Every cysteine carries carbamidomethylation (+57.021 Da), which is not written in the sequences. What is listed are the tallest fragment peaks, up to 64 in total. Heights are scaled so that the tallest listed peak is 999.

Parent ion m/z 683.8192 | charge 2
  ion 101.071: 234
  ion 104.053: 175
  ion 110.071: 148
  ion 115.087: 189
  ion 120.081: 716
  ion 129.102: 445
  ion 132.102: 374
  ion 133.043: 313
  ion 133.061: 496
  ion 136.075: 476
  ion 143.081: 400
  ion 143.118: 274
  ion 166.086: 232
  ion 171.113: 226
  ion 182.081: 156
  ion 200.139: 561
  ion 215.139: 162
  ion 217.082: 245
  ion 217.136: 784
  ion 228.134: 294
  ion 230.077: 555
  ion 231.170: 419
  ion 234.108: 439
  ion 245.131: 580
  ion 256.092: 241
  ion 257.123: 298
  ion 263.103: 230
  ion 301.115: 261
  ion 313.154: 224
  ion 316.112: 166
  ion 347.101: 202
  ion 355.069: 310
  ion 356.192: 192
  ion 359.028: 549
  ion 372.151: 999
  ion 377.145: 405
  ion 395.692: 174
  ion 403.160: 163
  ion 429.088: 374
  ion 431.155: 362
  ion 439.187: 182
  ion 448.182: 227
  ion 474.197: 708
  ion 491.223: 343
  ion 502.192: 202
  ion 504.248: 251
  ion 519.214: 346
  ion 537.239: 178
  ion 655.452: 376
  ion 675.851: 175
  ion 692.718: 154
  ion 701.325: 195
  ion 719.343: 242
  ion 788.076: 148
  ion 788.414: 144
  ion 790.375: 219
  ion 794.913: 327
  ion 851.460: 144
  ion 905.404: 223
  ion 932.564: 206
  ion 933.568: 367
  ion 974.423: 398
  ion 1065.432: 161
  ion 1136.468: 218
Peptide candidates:
1) MITGTSQADCAVL - very high, 99%
Elemental formula: C55H95N15O21S2; Monoisotopic mass: 1365.6268 Da; Precursor mass error: -2.2 ppm; Share of listed intensity explained: 22%; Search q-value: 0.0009; Neutral mass: 1365.624 Da; Termini: one end was not made by the enzyme; Residues whose order the peaks leave open: M1-I2, T3-T5, S6-Q7
Fragment annotation:
101.07: immonium Q
104.05: immonium M
132.10: y1
133.04: immonium C(cam)
217.14: a2
231.17: y2
245.13: b2
504.25: b5
701.33: b7-H2O
719.34: b7
790.38: b8
905.40: b9
1065.43: b10
1136.47: b11

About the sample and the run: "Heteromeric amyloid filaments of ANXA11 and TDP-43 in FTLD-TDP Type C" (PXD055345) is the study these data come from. The sample comes from Homo sapiens. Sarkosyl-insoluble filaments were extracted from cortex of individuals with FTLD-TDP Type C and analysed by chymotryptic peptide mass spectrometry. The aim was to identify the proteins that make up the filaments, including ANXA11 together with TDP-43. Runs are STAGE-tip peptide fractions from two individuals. Recorded for this sample: material: prefrontal cortex, sarkosyl-insoluble filament extract; clinical group: FTLD-TDP type C; extract: sarkosyl-insoluble, chymotrypsin digest; fraction: 2. Digest: chymotrypsin. Peptides were fragmented with HCD and the spectra were recorded on Q Exactive Plus.